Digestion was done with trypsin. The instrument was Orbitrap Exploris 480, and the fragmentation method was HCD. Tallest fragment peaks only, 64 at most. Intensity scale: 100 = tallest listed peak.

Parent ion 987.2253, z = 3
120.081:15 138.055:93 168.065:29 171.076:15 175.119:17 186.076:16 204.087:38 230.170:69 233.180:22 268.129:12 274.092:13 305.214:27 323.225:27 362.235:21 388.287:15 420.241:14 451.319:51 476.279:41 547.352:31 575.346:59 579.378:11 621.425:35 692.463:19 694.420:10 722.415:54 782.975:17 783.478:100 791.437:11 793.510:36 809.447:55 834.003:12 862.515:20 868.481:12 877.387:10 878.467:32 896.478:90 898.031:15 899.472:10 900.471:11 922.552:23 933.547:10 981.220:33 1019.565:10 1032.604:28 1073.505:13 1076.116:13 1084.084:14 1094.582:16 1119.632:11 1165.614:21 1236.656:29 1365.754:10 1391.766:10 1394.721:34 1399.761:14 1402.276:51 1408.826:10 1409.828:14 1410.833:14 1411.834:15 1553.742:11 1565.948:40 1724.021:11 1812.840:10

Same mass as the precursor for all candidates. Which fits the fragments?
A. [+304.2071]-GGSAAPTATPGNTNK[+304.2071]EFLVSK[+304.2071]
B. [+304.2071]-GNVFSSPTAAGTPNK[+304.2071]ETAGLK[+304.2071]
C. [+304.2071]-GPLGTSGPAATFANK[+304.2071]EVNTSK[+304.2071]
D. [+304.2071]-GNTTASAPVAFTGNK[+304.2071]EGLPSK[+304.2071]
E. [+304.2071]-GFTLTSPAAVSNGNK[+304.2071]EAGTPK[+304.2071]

Answer: B
How many b and y ions does each candidate match? 2 for A, 27 for B, 2 for C, 3 for D and 2 for E.

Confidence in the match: 0.99
Matched peaks:
120.081 → imm F
305.214 → tag ion
362.235 → b1
451.319 → y1
476.279 → b2
547.352 → a3
575.346 → b3
621.425 → y3
692.463 → y4
694.420 → a4
722.415 → b4
783.478 → y9++
791.437 → b5-H2O
793.510 → y5
809.447 → b5
834.003 → y10++
862.515 → y11++
868.481 → a6
878.467 → b6-H2O
896.478 → b6
898.031 → y12++
922.552 → y6
933.547 → y13++
981.220 → precursor-H2O+++
1019.565 → b15++
1032.604 → y15++
1076.116 → y16++
1084.084 → b16++
1094.582 → b8
1119.632 → y17++
1165.614 → b9
1236.656 → b10
1394.721 → b12
1565.948 → y9
1724.021 → y11